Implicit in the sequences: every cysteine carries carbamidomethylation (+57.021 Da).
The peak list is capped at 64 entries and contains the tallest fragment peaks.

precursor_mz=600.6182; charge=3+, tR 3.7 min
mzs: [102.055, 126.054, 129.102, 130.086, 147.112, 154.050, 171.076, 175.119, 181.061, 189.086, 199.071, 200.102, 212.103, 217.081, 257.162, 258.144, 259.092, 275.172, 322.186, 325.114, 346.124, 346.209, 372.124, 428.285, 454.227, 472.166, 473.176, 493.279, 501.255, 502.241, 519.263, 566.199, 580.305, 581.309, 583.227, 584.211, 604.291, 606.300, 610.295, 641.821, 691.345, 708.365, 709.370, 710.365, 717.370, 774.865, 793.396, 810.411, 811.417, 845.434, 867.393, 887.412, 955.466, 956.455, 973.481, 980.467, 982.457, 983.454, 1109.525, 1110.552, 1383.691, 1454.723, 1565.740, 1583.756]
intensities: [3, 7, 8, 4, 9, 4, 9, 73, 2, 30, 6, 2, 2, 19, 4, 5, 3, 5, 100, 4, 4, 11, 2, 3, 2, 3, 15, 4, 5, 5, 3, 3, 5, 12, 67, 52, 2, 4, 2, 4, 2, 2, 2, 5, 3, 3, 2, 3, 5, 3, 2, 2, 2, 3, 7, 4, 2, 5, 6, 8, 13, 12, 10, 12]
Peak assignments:
147.112: y1
275.172: y2
346.209: y3
604.291: y5
717.370: y6
845.434: y7
973.481: y8
1110.552: y9
606.300: y10++
641.821: y11++
1383.691: y12
1454.723: y13
1583.756: y14
217.081: b2
346.124: b3
129.102: y1-H2O
130.086: y1-NH3
257.162: y2-H2O
258.144: y2-NH3
955.466: y8-H2O
956.455: y8-NH3
1565.740: y14-H2O
199.071: b2-H2O
189.086: a2
102.055: imm E
Sequence: SEEATATHQQLEEAQK
Probability: 99%
PTMs: none
Calculated monoisotopic mass: 1798.8333 Da
Precursor error: -0.3 ppm
Share of listed intensity explained: 30%
Bonds covered: 13 of 15
Observed mass: 1798.833 Da
Residues the ladder does not order: S1-E2

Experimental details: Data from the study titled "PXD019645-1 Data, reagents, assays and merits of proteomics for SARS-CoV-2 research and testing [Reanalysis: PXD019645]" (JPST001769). The proteins underwent trypsin digestion. Measured on Orbitrap Fusion Lumos.